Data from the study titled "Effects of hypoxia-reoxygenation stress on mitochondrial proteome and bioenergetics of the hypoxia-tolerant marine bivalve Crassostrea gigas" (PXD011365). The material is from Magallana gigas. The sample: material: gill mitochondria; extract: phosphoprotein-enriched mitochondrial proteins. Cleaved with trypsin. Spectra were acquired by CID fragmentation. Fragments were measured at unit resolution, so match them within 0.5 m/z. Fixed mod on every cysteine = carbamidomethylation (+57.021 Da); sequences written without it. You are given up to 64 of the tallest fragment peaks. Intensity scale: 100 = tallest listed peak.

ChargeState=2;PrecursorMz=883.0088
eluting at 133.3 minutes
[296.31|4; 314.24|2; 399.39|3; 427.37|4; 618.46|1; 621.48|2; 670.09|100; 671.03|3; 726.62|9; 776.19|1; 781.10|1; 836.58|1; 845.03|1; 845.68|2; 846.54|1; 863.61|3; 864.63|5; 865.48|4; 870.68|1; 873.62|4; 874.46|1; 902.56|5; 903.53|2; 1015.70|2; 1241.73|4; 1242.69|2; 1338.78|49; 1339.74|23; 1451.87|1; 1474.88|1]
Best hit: LTVLPPEIGNLDLVGSK (99%)
PTMs: none; Molecular formula: C80H137N19O25; Theoretical neutral mass: 1764.0033 Da; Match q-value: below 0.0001; Observed mass: 1764.003 Da; Order taken from the database: L1-V3, E7-I8, G9-L11, D12-V14, G15-K17
Peak annotations:
| m/z | ion |
|---|---|
| 618.46 | y6 |
| 1241.73 | y12 |
| 1338.78 | y13 +P |
| 670.09 | y13^2 |
| 726.62 | y14^2 +L |
| 314.24 | b3 +LTV |
| 427.37 | b4 +L |
| 621.48 | b6 +PP |
| 863.61 | b8 +EI |
| 1474.88 | b14 |
| 296.31 | b3-H2O |
| 399.39 | a4 |
| 1242.69 | y12 iso1 |
| 1339.74 | y13 iso1 |